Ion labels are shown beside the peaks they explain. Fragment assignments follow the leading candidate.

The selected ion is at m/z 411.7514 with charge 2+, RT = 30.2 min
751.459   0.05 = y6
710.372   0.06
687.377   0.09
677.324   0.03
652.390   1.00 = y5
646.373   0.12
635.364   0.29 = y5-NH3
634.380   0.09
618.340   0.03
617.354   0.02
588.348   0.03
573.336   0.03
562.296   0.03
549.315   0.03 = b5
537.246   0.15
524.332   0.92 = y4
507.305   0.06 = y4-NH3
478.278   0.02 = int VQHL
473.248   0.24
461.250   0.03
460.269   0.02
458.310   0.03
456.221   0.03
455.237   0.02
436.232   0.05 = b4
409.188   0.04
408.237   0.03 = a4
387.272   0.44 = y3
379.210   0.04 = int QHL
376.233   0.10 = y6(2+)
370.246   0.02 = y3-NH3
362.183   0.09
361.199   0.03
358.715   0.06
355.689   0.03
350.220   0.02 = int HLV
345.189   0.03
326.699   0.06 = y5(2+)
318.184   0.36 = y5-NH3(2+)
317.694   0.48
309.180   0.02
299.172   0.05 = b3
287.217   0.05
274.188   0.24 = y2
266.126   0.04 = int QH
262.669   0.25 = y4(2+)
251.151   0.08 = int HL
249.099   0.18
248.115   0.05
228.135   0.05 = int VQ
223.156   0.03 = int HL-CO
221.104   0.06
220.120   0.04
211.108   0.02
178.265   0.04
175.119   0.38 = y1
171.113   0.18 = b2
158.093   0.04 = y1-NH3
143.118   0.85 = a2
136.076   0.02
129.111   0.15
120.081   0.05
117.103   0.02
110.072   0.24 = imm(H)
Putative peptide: AVQHLVR
Est. probability: 99%
Backbone bonds with an ion: 6 of 6; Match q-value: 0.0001; Measured neutral mass: 821.488 Da; Order not fixed by the main ion series: none

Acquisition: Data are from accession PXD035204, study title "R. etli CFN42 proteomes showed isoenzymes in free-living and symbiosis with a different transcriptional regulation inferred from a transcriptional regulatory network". Source species: Rhizobium etli CFN 42. enzyme=trypsin. Instrument: LTQ (fragmentation by HCD).